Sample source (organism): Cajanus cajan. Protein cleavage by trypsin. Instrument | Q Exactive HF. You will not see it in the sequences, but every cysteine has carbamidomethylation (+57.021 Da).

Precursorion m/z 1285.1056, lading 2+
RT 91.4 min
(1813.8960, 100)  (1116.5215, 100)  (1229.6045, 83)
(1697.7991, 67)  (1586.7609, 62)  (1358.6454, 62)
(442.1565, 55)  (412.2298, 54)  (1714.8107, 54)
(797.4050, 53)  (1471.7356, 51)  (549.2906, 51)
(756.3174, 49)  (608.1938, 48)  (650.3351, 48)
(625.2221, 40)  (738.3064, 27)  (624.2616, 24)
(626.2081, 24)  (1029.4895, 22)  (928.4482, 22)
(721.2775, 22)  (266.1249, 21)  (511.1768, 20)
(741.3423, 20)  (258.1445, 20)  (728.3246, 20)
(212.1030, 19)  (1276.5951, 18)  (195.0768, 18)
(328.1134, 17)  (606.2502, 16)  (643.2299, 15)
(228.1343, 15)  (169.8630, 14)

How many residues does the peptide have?
Residue count: 23.

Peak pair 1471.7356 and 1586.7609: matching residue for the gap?
The spacing of 115.0253 matches aspartate (D), whose residue mass is 115.0269.

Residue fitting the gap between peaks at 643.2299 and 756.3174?
Measured gap 113.0875 versus residue mass 113.0841: a match to leucine or isoleucine (L/I).

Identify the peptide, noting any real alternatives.
NPDDGGSIVQDLEISTMFTHHQK
Conf.: very high

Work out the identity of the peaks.
412.2298: y3 +HQK | 549.2906: y4 +H | 650.3351: y5 +T | 797.4050: y6 +F | 928.4482: y7 +M | 1029.4895: y8 +T | 1116.5215: y9 +S | 1229.6045: y10 +I | 1358.6454: y11 +E | 1471.7356: y12 +L | 1586.7609: y13 +D | 1714.8107: y14 +Q | 1813.8960: y15 +V | 212.1030: b2 +NP | 442.1565: b4 +DD | 643.2299: b7 +GGS | 756.3174: b8 +I | 258.1445: y2-NH3 | 1697.7991: y14-NH3 | 195.0768: b2-NH3 | 625.2221: b7-H2O | 626.2081: b7-NH3 | 738.3064: b8-H2O | 728.3246: a8 | 1276.5951: prec-NH3 2+ | 228.1343: VQ internal | 266.1249: HQ internal | 328.1134: PDD internal

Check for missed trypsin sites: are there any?
No.

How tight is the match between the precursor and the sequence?
Error +2.0 ppm vs. calculated m/z 1285.1030.

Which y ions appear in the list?
y3, y4, y5, y6, y7, y8, y9, y10, y11, y12, y13, y14 and y15.